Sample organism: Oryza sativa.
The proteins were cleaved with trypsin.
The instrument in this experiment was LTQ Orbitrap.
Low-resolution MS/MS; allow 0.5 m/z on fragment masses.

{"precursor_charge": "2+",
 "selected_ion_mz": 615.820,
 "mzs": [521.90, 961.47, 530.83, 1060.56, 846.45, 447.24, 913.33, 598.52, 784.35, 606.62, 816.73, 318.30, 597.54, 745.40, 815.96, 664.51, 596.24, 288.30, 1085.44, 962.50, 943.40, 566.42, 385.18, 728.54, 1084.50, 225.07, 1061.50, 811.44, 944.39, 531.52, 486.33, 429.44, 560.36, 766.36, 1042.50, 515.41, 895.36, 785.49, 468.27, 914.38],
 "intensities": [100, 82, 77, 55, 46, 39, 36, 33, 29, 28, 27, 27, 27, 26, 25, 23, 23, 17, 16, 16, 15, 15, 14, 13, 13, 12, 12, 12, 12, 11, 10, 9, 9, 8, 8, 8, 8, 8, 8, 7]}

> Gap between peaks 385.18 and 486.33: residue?
The gap amounts to 101.15; the matching residue is threonine (T) at residue mass 101.05.

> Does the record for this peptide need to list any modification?
Nope.

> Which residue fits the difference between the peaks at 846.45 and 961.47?
Gap 115.02: aspartate (D), residue mass 115.03.

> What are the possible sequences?
* VAVDTQGLEGNK (confidence 99%)

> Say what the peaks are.
y3 (318.30), b4 (385.18), y4 (447.24), b5-18 (468.27), b5 (486.33), y10-18^2 (521.90), y10^2 (530.83), y5 (560.36), y11^2 (566.42), b6-18 (596.24), y7 (745.40), b8-18 (766.36), b8 (784.35), b8 M+1 (785.49), y8 (846.45), b9-18 (895.36), b9 (913.33), b9 M+1 (914.38), y9-18 (943.40), y9 (961.47), y9 M+1 (962.50), y10-18 (1042.50), y10 (1060.56), y10 M+1 (1061.50), b11 (1084.50)

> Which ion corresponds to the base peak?
That peak, m/z 521.90, is y10-18^2: the last 10 residues (VDTQGLEGNK), charge 2+ after loss of water.

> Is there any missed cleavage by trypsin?
No missed sites.

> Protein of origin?
Tripeptidyl-peptidase 2 (TPP2, Q6ESI7), residues 291 to 302 (other genes whose proteins hold it: 2).

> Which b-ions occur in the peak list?
b4, b5, b8, b9 and b11.